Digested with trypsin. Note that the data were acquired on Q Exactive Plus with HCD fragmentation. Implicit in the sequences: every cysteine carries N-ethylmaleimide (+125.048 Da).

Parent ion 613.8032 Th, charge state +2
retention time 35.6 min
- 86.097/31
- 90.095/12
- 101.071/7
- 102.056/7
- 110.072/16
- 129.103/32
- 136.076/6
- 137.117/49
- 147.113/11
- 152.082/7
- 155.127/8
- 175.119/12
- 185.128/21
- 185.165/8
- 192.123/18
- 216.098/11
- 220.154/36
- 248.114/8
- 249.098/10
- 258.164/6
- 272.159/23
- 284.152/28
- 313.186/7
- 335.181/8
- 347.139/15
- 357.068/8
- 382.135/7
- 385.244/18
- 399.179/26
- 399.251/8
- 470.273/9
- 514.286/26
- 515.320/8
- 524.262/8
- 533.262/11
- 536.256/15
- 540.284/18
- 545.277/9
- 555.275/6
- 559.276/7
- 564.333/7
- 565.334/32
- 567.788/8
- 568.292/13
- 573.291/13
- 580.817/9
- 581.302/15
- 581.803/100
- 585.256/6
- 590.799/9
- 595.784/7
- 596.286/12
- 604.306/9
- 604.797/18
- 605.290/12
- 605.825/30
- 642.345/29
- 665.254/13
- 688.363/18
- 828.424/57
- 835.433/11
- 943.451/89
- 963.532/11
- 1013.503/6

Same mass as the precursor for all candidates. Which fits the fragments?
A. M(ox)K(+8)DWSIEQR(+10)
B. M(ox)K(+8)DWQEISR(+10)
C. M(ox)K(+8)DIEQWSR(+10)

B = M(ox)K(+8)DWQEISR(+10). b and y ions that find a matching peak: 9 for A, 11 for B and 7 for C.

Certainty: near certain
Fragment ions:
581.803: prec-CH4SO^2+
943.451: y7
828.424: y6
220.154: b2-CH4SO
86.097: imm. L/I
642.345: y5
284.152: b2
514.286: y4
399.179: b3
272.159: y2
185.128: y1
540.284: y8^2+
385.244: y3
604.797: prec-H2O^2+
605.290: prec-NH3^2+
335.181: b3-CH4SO
102.056: imm. E
101.071: imm. Q
585.256: b4